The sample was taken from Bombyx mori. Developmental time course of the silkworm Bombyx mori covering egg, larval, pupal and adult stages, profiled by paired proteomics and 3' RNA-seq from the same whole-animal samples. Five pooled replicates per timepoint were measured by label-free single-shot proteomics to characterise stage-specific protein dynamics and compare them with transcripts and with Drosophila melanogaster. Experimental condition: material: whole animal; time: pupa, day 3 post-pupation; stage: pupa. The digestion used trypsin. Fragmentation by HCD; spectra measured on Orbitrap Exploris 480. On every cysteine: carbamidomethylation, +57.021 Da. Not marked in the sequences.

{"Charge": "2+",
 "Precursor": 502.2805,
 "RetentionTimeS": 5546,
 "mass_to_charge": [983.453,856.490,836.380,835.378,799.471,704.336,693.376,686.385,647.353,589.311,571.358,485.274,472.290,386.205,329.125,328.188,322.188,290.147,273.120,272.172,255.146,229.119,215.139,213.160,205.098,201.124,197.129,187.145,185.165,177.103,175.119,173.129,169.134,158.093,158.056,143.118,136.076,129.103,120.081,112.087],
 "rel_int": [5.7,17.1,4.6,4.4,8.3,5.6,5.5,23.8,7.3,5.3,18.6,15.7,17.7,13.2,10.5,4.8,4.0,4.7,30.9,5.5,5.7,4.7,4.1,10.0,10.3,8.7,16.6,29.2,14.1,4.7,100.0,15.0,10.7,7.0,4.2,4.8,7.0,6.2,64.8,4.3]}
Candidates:
1) FGLDVSLPR (prob. 0.90)
Formula: C46H74N12O13; Error: -3.4 ppm; Bonds covered: 7 of 8; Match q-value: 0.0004; Protein match: Serpin-31 (100272195, C0J8I0); Protein positions: 67-75; Species: Bombyx mori
Peaks accounted for: 112.087 is Imm-R-NH3; 120.081 is Imm-F; 158.093 is y1-NH3; 173.129 is internal SL-CO; 175.119 is y1; 177.103 is a2; 201.124 is internal SL; 205.098 is b2; 229.119 is internal LD; 255.146 is y2-NH3; 272.172 is y2; 328.188 is internal LDV; 472.290 is y4; 571.358 is y5; 686.385 is y6; 799.471 is y7; 856.490 is y8